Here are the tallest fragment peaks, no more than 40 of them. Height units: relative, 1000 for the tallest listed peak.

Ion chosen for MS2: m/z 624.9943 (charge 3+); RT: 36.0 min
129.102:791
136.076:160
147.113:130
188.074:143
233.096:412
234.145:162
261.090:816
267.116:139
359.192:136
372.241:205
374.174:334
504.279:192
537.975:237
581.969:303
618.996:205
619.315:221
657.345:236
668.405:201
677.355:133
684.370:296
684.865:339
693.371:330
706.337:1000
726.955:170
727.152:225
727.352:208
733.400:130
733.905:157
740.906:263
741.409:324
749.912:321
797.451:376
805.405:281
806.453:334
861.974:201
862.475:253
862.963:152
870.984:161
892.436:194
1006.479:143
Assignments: 129.10 = y1-H2O | 147.11 = y1 | 234.15 = y2 | 359.19 = b3 | 504.28 = y5 | 619.00 = parent-H2O+++ | 668.41 = b6 | 706.34 = y7 | 805.41 = y8 | 892.44 = y9 | 1006.48 = y10
Proposed sequence: TKEPLVAGANSVSDNGVSK (secure, 99%)
Modifications: none | Calculated monoisotopic mass: 1871.9589 Da | Matched intensity: 31% | Bond coverage: 9 of 18 | Measured neutral mass: 1871.961 Da

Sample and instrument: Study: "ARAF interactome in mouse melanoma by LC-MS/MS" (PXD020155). Species sampled: Mus musculus. Experimental condition: strain: NRAS-mutated mouse melanoma cells; material: cultured melanoma cells; medium: HAM F-12 with 10% fetal bovine serum; extract: anti-ARAF immunoprecipitation, on-bead tryptic digest. Digest: trypsin. Mass spectrometer: Q Exactive HF-X. Fragmentation method: HCD.